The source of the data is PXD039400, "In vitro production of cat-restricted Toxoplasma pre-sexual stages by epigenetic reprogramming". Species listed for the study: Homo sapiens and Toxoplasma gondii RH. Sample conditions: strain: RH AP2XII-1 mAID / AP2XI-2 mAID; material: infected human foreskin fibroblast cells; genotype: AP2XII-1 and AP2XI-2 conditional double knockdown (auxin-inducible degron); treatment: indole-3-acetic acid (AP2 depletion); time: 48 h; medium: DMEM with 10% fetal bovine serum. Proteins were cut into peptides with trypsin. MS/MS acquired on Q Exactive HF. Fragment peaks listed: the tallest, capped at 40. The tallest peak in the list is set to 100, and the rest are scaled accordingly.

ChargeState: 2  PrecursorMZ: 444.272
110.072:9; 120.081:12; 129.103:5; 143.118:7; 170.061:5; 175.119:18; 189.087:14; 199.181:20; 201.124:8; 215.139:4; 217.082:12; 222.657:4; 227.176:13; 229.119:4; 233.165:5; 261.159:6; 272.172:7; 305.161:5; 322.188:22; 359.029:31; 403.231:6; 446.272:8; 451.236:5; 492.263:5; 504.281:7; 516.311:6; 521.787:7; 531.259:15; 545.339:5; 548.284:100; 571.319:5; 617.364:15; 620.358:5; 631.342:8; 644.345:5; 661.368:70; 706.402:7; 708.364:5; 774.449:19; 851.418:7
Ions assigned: imm F = 120.081, y(1) = 175.119, a(2) = 199.181, b(2) = 227.176, y(2)-NH3 = 305.161, y(2) = 322.188, y(3) = 451.236, y(4)-NH3 = 531.259, y(4) = 548.284, y(5)-NH3 = 644.345, y(5) = 661.368, y(6) = 774.449
Proposed sequence: LLLPEFR (0.99)
Modifications: none | Chemical formula: C43H70N10O10 | Backbone bonds with an ion: 6 of 6 | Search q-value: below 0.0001 | Species: Toxoplasma gondii | Residues the ladder does not order: none